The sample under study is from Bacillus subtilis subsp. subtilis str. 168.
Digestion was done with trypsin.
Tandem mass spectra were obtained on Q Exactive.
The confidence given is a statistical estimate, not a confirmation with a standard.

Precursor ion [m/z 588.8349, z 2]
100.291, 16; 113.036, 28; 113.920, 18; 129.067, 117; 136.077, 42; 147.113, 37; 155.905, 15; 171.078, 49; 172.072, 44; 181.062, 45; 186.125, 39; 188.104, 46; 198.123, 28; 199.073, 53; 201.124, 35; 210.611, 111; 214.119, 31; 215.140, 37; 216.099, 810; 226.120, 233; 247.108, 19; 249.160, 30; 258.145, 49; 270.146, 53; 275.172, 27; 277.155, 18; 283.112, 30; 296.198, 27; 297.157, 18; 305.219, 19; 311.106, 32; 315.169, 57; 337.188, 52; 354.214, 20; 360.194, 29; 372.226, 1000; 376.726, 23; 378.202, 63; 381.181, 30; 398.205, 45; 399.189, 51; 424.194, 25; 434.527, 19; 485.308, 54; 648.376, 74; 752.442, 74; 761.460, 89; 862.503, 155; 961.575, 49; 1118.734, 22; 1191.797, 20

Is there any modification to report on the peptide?
No.

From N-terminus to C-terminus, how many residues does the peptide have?
Residue count: 10.

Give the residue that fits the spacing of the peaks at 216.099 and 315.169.
Gap of 99.070 observed, consistent with residue mass 99.068 for valine (V).

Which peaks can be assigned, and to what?
147.113: y1
275.172: y2
372.226: y3
485.308: y4
648.376: y5
761.460: y6
862.503: y7
961.575: y8
216.099: b2
315.169: b3
258.145: y2-NH3
354.214: y3-H2O
199.073: b2-NH3
297.157: b3-H2O
398.205: b4-H2O
399.189: b4-NH3
188.104: a2
186.125: int(NV-CO)
198.123: int(PQ-CO)
201.124: int(VT)
214.119: int(NV)
215.140: int(TL)
226.120: int(PQ)
249.160: int(LY-CO)
277.155: int(LY)
360.194: int(TLY-H2O)
378.202: int(TLY)
136.077: immonium Y

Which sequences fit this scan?
1. TNVTLYIPQK, 99%

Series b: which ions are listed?
b2 and b3.

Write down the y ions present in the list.
y1, y2, y3, y4, y5, y6, y7 and y8.

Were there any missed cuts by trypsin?
Count: 0.

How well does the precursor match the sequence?
The error is +0.2 ppm, given a calculated m/z of 588.8348.